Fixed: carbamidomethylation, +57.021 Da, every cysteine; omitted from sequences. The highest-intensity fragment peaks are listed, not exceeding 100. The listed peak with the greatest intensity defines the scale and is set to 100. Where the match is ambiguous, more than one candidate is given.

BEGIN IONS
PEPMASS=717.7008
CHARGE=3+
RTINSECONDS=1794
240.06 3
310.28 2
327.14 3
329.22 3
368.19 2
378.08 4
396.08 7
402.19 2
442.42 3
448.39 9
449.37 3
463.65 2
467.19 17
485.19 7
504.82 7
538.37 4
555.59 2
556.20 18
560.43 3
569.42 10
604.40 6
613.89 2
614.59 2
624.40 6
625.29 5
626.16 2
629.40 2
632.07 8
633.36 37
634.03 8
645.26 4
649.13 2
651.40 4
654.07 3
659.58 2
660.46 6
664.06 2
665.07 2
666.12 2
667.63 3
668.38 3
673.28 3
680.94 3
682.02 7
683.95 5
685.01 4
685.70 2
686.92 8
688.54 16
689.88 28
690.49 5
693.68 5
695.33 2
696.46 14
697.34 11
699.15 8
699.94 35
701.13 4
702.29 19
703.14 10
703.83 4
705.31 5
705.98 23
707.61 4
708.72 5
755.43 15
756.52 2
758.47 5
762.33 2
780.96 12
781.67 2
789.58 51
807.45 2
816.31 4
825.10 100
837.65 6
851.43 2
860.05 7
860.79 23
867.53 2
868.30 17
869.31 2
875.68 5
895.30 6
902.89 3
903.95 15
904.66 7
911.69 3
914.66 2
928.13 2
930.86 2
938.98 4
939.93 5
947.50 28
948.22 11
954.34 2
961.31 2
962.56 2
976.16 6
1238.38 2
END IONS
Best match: EQSSAAQAIQELHGSTALGPR (99%)
Modified residues: none
Theoretical neutral mass: 2150.0716 Da
Error: +4.2 ppm
Share of listed intensity explained: 54%
From protein: Polyadenylate-binding protein (Tb09.211.2150, Q38DU2)
Measured neutral mass: 2150.081 Da
Assignments: y3 (329.22), y4 (442.42), y8 (758.47), y9^2 (448.39), y10^2 (504.82), y11^2 (569.42), y12^2 (633.36), y13^2 (689.88), y15^2 (789.58), y16^2 (825.10), y17^2 (860.79), y18^2 (903.95), y19^2 (947.50), y19^3 (632.07), b7 (702.29), b2-H2O (240.06), b3-H2O (327.14), b5-H2O (485.19), b6-H2O (556.20), b8-H2O (755.43), b9-H2O (868.30), b13-H2O^2 (688.54), b7 M+1 (703.14), b8-H2O M+1 (756.52), b9-H2O M+1 (869.31)

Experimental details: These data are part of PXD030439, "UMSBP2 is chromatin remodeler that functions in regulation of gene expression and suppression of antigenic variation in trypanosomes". The sample comes from Trypanosoma brucei. The protein sample was treated with trypsin for digestion. Fragmentation by CID; spectra measured on LTQ Orbitrap. Low-resolution MS/MS; allow 0.5 m/z on fragment masses.